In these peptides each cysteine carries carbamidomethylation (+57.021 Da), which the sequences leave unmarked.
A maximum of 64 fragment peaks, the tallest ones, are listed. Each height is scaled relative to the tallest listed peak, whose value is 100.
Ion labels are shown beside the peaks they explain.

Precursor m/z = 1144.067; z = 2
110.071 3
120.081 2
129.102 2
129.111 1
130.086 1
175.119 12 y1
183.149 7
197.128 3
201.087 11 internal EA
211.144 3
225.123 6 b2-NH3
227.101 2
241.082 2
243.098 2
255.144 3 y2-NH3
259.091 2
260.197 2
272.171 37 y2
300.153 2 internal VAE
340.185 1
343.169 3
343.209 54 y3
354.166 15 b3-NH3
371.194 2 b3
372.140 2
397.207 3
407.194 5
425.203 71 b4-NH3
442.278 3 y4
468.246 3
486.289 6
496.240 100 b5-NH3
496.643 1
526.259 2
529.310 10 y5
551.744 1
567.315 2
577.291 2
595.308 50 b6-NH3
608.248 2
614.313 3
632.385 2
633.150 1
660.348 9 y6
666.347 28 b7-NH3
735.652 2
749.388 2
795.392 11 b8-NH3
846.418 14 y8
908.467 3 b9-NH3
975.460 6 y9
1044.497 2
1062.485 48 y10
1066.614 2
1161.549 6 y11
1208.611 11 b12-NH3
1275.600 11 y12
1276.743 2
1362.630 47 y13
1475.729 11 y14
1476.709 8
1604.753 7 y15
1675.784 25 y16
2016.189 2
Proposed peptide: QLEAAVAEISNVSEGEMSVAPR
Match probability: 0.99
Molecular formula: C95H159N27O36S
Calculated mass: 2286.1162 Da
Explained intensity: 87%
Bond coverage: 16 of 21
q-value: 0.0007

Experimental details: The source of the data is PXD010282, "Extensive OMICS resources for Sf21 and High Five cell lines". The study's record names Spodoptera frugiperda and Trichoplusia ni. Sample details: strain: Sf21; material: cells; extract: tryptic peptides, high pH reversed-phase prefractionated; method: MaxQuant Andromeda peak list, HCD FTMS. Digestion was done with trypsin. The peak lists were processed by MaxQuant, which moves fragments of known charge to their 1+ m/z.